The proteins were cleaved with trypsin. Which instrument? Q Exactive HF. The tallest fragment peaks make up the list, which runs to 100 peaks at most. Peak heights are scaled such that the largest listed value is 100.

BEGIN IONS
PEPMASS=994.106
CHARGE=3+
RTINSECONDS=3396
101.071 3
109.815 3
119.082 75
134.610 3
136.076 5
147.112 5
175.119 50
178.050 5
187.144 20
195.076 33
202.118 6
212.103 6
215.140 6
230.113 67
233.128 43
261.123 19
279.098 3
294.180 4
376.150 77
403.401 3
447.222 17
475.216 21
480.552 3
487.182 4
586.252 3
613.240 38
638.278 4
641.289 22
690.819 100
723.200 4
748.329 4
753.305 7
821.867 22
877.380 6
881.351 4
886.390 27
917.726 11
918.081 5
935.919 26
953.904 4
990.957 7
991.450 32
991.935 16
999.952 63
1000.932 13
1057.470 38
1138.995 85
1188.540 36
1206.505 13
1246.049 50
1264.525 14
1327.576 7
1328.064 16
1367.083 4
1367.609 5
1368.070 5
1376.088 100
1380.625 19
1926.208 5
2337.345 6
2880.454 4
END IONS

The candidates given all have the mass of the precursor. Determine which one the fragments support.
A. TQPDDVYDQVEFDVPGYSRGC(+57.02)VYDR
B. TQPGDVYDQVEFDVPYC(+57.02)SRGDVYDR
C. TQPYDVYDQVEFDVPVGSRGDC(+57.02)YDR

Answer: C

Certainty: secure
Matched peaks: 101.071 (Imm-Q); 136.076 (Imm-Y); 175.119 (y1); 202.118 (a2); 212.103 (b2-H2O); 230.113 (b2); 233.128 (internal PY-CO); 261.123 (internal PY); 279.098 (internal YD); 376.150 (internal PYD); 475.216 (internal PYDV); 613.240 (y4); 638.278 (internal PYDVY); 641.289 (y11^2+); 690.819 (y12^2+); 748.329 (y13^2+); 753.305 (internal PYDVYD); 821.867 (y14^2+); 877.380 (y15-H2O^2+); 886.390 (y15^2+); 935.919 (y16^2+); 990.957 (y17-H2O^2+); 991.450 (y17-NH3^2+); 999.952 (y17^2+); 1057.470 (y18^2+); 1138.995 (y19^2+); 1188.540 (y20^2+); 1246.049 (y21^2+); 1264.525 (y11-NH3); 1327.576 (y22^2+); 1367.083 (y23-H2O^2+); 1376.088 (y23^2+); 1380.625 (y12)